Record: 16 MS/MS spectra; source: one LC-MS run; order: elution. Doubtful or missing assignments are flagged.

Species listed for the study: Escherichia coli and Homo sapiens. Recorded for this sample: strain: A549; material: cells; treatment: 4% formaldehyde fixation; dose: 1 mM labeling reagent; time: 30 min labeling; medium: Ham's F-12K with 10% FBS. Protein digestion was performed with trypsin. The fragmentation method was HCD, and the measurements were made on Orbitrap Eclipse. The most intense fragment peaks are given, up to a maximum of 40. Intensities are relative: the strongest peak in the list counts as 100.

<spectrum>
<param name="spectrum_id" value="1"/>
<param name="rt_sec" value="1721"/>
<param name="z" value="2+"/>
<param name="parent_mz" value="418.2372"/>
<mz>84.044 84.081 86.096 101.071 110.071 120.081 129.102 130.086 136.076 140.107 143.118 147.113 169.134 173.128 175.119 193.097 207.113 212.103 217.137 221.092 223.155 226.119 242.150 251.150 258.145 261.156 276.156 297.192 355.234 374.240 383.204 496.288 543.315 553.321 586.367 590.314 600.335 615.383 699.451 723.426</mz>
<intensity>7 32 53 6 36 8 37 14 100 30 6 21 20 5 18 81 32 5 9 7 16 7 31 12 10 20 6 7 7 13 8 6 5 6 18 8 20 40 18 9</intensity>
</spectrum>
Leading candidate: GYGK(prop)INK (confidence 90%)
Calculated mass: 834.4600 Da
Bonds covered: 4 of 6
Precursor neutral mass: 834.460 Da
Fragment ions: y1 (147.113) | y2 (261.156) | y3 (374.240) | y5 (615.383) | b2 (221.092) | y1-H2O (129.102) | y1-NH3 (130.086) | a2 (193.097) | int. GK(prop) (242.150) | int. GK(prop)I (355.234) | Imm-K-NH3 (84.081) | Imm-L/I (86.096) | Imm-Y (136.076)

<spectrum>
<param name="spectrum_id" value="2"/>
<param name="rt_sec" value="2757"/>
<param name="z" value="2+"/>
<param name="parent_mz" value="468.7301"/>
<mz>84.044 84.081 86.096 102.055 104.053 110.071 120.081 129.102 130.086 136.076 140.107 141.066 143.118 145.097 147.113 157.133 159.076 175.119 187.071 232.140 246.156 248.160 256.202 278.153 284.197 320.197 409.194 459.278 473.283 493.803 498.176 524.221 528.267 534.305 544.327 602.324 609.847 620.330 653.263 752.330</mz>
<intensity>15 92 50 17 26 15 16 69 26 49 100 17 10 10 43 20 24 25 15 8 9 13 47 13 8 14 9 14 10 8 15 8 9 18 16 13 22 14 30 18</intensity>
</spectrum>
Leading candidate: K(prop)VEDMMK (confidence 80%); alternatively (prop)-KVEDMMK (confidence 10%)
Positional isomers that this scan does not fully resolve.
Precursor neutral mass: 935.446 Da
Fragment ions, assuming the first: y1 (147.113) | y2 (278.153) | y3 (409.194) | y4 (524.221) | y5 (653.263) | y6 (752.330) | b2 (284.197) | b4 (528.267) | y1-H2O (129.102) | y1-NH3 (130.086) | a1 (157.133) | a2 (256.202) | Imm-E-H2O (84.044) | Imm-K-NH3 (84.081) | Imm-E (102.055) | Imm-M (104.053)

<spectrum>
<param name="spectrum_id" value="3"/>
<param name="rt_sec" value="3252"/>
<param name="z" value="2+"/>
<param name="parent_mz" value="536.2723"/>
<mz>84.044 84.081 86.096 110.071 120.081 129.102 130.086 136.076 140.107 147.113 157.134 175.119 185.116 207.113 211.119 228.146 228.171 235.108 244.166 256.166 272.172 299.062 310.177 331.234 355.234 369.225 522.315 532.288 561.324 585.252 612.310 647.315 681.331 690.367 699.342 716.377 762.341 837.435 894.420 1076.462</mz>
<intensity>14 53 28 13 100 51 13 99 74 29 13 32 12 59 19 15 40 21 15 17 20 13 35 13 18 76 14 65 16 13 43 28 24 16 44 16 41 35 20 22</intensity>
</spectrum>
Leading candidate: AYFETEK(prop)K (confidence 75%); alternatively something else (confidence 25%)
Precursor neutral mass: 1070.530 Da
Fragment ions: y1 (147.113) | y2 (331.234) | y4 (561.324) | y5 (690.367) | y6 (837.435) | b2 (235.108) | y1-H2O (129.102) | y1-NH3 (130.086) | a2 (207.113) | Imm-E-H2O (84.044) | Imm-K-NH3 (84.081) | Imm-F (120.081) | Imm-Y (136.076)

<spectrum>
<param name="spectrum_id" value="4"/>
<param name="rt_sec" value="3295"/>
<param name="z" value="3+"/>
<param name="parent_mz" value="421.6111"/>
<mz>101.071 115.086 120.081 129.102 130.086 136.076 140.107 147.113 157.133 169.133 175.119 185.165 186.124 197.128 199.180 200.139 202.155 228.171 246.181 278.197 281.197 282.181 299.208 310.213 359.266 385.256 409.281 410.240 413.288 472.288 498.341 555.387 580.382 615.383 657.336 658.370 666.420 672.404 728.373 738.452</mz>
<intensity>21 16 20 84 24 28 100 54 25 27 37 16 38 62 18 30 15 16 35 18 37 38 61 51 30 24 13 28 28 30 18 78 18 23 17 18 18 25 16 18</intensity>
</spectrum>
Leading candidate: GKLPK(prop)QPVIVK (confidence 90%)
Calculated mass: 1261.8122 Da
Bonds covered: 7 of 10
Precursor neutral mass: 1261.811 Da
Fragment ions: y1 (147.113) | y2 (246.181) | y3 (359.266) | y5 (555.387) | y5 2+ (278.197) | b2 (186.124) | b3 (299.208) | b5 (580.382) | y1-H2O (129.102) | y1-NH3 (130.086) | y2-H2O (228.171) | y6-NH3 (666.420) | b3-H2O (281.197) | b3-NH3 (282.181) | int. PVI (310.213) | int. PVIV (409.281) | int. PK(prop)Q (410.240) | Imm-Q (101.071)

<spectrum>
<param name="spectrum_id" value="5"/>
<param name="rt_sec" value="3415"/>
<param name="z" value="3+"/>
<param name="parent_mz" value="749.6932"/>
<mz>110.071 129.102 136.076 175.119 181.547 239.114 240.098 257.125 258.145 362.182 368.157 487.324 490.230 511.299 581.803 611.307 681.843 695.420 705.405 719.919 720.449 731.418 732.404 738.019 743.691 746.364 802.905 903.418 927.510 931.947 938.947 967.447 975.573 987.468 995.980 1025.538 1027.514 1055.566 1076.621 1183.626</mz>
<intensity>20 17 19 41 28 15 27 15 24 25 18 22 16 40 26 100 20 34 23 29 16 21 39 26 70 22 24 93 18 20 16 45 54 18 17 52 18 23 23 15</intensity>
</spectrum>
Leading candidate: QQQEELEAEHGTGDK(prop)PAAPR (confidence 90%)
Calculated mass: 2246.0564 Da
Bonds covered: 10 of 19
Precursor neutral mass: 2246.058 Da
Fragment ions: y1 (175.119) | y5 (511.299) | y6 (695.420) | y10 (1025.538) | y11 2+ (581.803) | y13 2+ (681.843) | y14 2+ (746.364) | y15 2+ (802.905) | y17 2+ (931.947) | y18 2+ (995.980) | b2 (257.125) | y18-NH3 2+ (987.468) | b2-H2O (239.114) | b2-NH3 (240.098) | b3-NH3 (368.157) | prec-H2O 3+ (743.691) | Imm-H (110.071)

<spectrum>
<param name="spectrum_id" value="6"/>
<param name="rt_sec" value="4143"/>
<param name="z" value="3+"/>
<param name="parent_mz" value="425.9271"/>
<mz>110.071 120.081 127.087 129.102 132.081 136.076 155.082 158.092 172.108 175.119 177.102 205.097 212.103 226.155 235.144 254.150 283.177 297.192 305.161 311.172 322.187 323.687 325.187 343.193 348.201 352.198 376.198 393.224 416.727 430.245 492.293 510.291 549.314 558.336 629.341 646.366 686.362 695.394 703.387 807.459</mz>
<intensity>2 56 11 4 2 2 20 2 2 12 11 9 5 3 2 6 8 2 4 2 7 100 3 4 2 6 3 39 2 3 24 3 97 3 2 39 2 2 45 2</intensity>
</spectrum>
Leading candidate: LLNKFDKTIK(prop) (confidence 25%); alternatively LLNKFDK(prop)TIK (confidence 10%); alternatively something else (confidence 65%)
Positional isomers that this scan does not fully resolve.
Precursor neutral mass: 1274.759 Da
Fragment ions, assuming the first: y6 (807.459) | y5-NH3 2+ (322.187) | b4-H2O 2+ (226.155) | Imm-F (120.081)

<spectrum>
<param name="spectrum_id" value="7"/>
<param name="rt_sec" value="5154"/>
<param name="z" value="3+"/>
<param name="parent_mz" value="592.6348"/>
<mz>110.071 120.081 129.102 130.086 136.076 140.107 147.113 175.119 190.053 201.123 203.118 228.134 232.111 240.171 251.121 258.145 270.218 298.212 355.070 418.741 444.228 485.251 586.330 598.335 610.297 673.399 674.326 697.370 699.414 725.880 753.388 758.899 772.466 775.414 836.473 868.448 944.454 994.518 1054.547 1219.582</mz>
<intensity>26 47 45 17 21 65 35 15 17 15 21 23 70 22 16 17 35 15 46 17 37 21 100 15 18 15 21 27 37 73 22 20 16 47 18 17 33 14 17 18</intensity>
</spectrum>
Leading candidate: C(cam)VK(prop)IFQGNVHNFEK (confidence 40%); alternatively something else (confidence 60%)
Precursor neutral mass: 1774.883 Da
Fragment ions: y1 (147.113) | y5 (674.326) | y8 (944.454) | y10 (1219.582) | y10 2+ (610.297) | y12 2+ (758.899) | b3 (444.228) | y1-H2O (129.102) | y1-NH3 (130.086) | y2-H2O (258.145) | a2 (232.111) | Imm-H (110.071) | Imm-F (120.081)

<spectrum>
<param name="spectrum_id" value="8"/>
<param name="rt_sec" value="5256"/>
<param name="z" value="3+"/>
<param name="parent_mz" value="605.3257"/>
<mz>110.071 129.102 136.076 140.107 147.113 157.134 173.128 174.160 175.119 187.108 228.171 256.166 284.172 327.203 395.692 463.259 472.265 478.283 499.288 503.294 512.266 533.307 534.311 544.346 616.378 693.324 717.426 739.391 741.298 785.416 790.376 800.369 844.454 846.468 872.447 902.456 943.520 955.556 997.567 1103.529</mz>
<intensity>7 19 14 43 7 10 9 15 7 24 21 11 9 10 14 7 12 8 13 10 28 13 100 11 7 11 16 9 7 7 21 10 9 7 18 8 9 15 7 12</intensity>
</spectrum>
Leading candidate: K(prop)AASLK(prop)SNYNLPMHK (confidence 85%); alternatively something else (confidence 15%)
Calculated mass: 1812.9556 Da
Bonds covered: 8 of 14
Precursor neutral mass: 1812.955 Da
Fragment ions: y1 (147.113) | y2 (284.172) | y4 (512.266) | y6 (739.391) | y7 (902.456) | y9 (1103.529) | b2 (256.166) | b3 (327.203) | y1-H2O (129.102) | a1 (157.134) | a2 (228.171) | int. LK(prop)SN (499.288) | Imm-H (110.071) | Imm-Y (136.076)

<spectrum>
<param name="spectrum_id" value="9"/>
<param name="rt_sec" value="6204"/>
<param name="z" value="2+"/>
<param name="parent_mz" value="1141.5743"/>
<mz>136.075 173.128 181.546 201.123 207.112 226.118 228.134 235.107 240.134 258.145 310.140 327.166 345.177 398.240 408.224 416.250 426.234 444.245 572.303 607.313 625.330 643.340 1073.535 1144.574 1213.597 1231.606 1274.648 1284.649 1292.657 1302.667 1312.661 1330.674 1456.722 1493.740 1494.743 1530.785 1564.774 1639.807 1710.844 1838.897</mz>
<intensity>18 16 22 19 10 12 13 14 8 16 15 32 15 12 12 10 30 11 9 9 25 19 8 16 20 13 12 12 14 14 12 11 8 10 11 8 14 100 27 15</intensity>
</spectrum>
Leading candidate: SLGSVQAPSYGARPVSSAASVYAG (confidence 90%)
Calculated mass: 2281.1339 Da
Bonds covered: 9 of 23
Precursor neutral mass: 2281.134 Da
Peptide ends: one end was not made by the enzyme
Fragment ions: y3 (310.140) | y14 (1292.657) | y17 (1639.807) | y18 (1710.844) | y19 (1838.897) | b2 (201.123) | b3 (258.145) | b4 (345.177) | b5 (444.245) | b6 (572.303) | b7 (643.340) | b13 (1274.648) | b3-H2O (240.134) | b4-H2O (327.166) | b5-H2O (426.234) | b7-H2O (625.330) | a2 (173.128) | a5 (416.250) | int. YA-CO (207.112) | int. VQ (228.134) | int. YA (235.107) | Imm-Y (136.075)

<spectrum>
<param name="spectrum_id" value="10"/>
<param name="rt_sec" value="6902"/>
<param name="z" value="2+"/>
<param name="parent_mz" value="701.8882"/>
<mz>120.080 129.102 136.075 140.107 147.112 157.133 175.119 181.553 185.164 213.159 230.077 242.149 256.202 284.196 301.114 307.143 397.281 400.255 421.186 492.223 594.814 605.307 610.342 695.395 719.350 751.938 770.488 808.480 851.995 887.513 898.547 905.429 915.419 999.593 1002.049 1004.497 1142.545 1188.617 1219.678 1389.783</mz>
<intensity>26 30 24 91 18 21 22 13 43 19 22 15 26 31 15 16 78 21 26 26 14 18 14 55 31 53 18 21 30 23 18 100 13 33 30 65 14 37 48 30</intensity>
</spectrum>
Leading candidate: LVK(prop)VWNLANC(cam)K via the M+2 peak (confidence 90%)
Calculated mass: 1399.7646 Da
Bonds covered: 9 of 10
Precursor neutral mass: 1401.762 Da (M+2 peak)
Fragment ions: y1 (147.112) | y2 (307.143) | y3 (421.186) | y4 (492.223) | y5 (605.307) | y6 (719.350) | y7 (905.429) | y8 (1004.497) | y9 (1188.617) | y9 2+ (594.814) | b2 (213.159) | b3 (397.281) | y1-H2O (129.102) | a2 (185.164)

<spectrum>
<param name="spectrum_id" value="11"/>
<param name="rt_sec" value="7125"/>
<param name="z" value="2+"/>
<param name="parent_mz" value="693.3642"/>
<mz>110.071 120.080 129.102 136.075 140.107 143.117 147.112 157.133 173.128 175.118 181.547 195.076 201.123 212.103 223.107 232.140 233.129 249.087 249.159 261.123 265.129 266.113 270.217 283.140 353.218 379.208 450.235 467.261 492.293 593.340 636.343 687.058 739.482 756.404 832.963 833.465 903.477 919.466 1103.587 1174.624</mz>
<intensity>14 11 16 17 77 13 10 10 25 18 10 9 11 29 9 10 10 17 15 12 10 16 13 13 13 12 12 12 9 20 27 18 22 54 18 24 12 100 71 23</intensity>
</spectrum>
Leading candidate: NPAK(prop)YYTLFGR (confidence 90%)
Calculated mass: 1384.7139 Da
Bonds covered: 10 of 10
Precursor neutral mass: 1384.714 Da
Fragment ions: y1 (175.118) | y2 (232.140) | y3 (379.208) | y4 (492.293) | y5 (593.340) | y6 (756.404) | y7 (919.466) | y8 (1103.587) | y9 (1174.624) | y10 2+ (636.343) | b2 (212.103) | b3 (283.140) | b4 (467.261) | b2-NH3 (195.076) | b3-H2O (265.129) | b3-NH3 (266.113) | b4-NH3 (450.235) | int. PAK(prop) (353.218) | Imm-F (120.080) | Imm-Y (136.075)

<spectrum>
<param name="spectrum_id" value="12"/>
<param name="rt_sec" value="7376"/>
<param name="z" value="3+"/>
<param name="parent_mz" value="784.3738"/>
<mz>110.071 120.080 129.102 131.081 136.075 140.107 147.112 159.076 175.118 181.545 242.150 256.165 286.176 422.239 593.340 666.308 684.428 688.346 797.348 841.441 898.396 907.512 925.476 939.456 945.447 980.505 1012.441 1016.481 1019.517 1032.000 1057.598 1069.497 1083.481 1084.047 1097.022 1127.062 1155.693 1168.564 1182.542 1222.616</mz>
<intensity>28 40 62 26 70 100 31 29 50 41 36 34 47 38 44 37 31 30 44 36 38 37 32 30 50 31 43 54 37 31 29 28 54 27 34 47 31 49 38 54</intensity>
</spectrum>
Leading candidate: ASEDLK(prop)THMVVANTMEDFQK via the M+1 peak (confidence 90%)
Calculated mass: 2349.0981 Da
Bonds covered: 11 of 19
Precursor neutral mass: 2350.100 Da (M+1 peak)
Fragment ions: y1 (147.112) | y3 (422.239) | y5 (666.308) | y6 (797.348) | y7 (898.396) | y8 (1012.441) | y9 (1083.481) | y10 (1182.542) | y17 2+ (1032.000) | b2 (159.076) | b9 (1069.497) | b10 (1168.564) | y1-H2O (129.102) | a2 (131.081) | Imm-H (110.071) | Imm-F (120.080)

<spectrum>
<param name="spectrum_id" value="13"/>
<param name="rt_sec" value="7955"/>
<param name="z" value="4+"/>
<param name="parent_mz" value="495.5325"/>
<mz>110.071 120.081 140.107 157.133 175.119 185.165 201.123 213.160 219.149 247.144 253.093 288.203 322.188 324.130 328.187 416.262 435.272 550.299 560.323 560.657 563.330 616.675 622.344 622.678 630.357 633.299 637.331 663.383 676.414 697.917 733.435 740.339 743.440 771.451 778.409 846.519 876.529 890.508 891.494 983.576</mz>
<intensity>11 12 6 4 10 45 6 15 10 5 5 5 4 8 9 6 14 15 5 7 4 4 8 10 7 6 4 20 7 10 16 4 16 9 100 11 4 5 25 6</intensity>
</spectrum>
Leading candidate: LADHFGGK(prop)LHLGFIQIR via the M+1 peak (confidence 90%)
Calculated mass: 1977.0949 Da
Bonds covered: 11 of 16
Precursor neutral mass: 1978.101 Da (M+1 peak)
Fragment ions: y1 (175.119) | y2 (288.203) | y3 (416.262) | y5 (676.414) | y6 (733.435) | y7 (846.519) | y8 (983.576) | y12 2+ (697.917) | y13 2+ (771.451) | y14 3+ (560.323) | y16 3+ (622.344) | a2 (157.133) | int. ADH (324.130) | int. K(prop)LH (435.272) | Imm-H (110.071) | Imm-F (120.081) | y14 3+ isotope (560.657) | y16 3+ isotope (622.678)

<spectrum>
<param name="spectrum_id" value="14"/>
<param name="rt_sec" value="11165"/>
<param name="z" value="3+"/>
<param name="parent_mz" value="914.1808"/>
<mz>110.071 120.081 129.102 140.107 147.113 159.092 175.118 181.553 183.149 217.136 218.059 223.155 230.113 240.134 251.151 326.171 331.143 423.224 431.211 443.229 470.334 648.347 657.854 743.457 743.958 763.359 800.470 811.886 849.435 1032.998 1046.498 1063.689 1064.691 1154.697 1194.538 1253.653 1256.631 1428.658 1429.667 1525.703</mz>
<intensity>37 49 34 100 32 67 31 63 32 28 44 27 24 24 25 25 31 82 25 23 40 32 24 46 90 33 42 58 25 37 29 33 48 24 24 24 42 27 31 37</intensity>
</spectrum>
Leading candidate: MIWWANKDPLPPLDPQAIK(prop)PILK (confidence 35%); alternatively something else (confidence 65%)
Precursor neutral mass: 2739.521 Da
Fragment ions: y1 (147.113) | y4 (470.334) | y9 (1063.689) | y13 2+ (743.457) | b3 (431.211) | y1-H2O (129.102) | a2 (217.136) | Imm-W (159.092)

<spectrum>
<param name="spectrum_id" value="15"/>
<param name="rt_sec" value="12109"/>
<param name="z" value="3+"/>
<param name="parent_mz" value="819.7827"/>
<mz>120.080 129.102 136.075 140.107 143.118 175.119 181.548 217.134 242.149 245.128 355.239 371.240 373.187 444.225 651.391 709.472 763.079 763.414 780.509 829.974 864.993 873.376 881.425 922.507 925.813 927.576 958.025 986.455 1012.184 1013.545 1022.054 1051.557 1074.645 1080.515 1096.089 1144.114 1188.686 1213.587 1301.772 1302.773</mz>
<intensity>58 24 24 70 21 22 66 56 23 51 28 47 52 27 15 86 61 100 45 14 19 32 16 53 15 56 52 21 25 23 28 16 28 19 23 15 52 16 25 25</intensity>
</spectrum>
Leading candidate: GLPFQAN(deam)AQDIINFFAPLKPVR (confidence 95%)
Calculated mass: 2456.3216 Da
Bonds covered: 13 of 21
Precursor neutral mass: 2456.326 Da
Fragment ions: y1 (175.119) | y3 (371.240) | y6 (709.472) | y6 2+ (355.239) | y7 (780.509) | y8 (927.576) | y9 (1074.645) | y10 (1188.686) | y11 (1301.772) | y11 2+ (651.391) | y15 2+ (864.993) | y16 2+ (922.507) | y17 2+ (958.025) | y18 2+ (1022.054) | y20 2+ (1144.114) | y20 3+ (763.079) | y18-NH3 2+ (1013.545) | a2 (143.118) | int. PF-CO (217.134) | int. PF (245.128) | int. PFQ (373.187) | int. PFQA (444.225) | Imm-F (120.080) | y20 3+ isotope (763.414) | y11 isotope (1302.773)

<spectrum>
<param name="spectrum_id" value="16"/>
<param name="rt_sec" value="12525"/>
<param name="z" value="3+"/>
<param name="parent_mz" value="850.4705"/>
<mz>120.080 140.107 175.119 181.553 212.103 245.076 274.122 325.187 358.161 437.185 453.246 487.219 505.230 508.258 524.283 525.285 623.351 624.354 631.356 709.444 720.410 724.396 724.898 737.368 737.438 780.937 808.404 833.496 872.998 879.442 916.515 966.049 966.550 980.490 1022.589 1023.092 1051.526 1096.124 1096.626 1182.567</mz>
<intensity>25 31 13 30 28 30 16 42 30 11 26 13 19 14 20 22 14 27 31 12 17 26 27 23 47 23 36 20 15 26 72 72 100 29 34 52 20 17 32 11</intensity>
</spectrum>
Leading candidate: EDLFIVSK(prop)LWPTFFERPLVR via the M+1 peak (confidence 90%)
Calculated mass: 2547.3890 Da
Bonds covered: 10 of 19
Precursor neutral mass: 2548.390 Da (M+1 peak)
Fragment ions: y1 (175.119) | y10 2+ (631.356) | y11 2+ (724.396) | y12 2+ (780.937) | y13 2+ (872.998) | y14 2+ (916.515) | y15 2+ (966.049) | y16 2+ (1022.589) | y17 2+ (1096.124) | b2 (245.076) | b3 (358.161) | b4 (505.230) | b4-H2O (487.219) | Imm-F (120.080) | y11 2+ isotope (724.898) | y15 2+ isotope (966.550) | y16 2+ isotope (1023.092) | y17 2+ isotope (1096.626)